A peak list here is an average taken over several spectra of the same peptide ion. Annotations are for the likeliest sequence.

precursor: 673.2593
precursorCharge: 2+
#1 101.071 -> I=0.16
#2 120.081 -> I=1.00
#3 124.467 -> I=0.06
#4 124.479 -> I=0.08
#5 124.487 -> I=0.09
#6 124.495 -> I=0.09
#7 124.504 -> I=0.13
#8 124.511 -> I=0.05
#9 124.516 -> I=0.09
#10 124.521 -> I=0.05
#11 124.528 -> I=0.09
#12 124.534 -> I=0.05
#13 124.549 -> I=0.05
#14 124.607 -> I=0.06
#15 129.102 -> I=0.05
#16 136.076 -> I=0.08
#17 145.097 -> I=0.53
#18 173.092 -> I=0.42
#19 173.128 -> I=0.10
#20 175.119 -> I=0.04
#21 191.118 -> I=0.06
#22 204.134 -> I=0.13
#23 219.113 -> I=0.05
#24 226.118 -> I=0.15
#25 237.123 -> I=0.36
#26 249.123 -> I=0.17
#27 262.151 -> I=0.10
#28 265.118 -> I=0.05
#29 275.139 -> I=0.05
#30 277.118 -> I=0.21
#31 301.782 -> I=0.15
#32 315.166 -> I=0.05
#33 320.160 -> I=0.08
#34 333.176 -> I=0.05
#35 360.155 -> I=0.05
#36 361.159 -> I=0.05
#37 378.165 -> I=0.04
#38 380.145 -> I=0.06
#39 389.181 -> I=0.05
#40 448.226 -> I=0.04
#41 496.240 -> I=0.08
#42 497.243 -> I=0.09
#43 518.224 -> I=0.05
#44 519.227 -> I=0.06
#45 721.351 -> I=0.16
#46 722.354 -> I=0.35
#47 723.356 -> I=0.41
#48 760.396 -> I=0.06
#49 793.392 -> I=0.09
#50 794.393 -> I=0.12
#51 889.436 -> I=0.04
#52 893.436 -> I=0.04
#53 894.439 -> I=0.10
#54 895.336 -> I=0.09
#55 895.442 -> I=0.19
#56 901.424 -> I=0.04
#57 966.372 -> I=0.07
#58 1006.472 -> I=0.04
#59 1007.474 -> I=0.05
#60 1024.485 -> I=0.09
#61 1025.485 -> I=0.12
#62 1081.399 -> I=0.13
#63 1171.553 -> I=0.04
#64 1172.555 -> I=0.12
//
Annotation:
y1 +R	175.12
y3 +SW	448.23
y7	895.34
y8 +A	966.37
y9 +D	1081.40
b2 +TY	265.12
b3 +D	380.15
a2	237.12
immonium Y	136.08
First choice: TYDAGC[+57.0215]DDSWR
Est. probability: 90%
Formula: C55H76N16O22S; Calculated mass: 1344.5041 Da; Explained intensity: 12%; Bond coverage: 5 of 10; Taxon: Escherichia coli; Order not shown by the fragments: T1-Y2, G5-D8, S9-W10

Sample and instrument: Organism of origin: Escherichia coli. Fragmentation mode: HCD.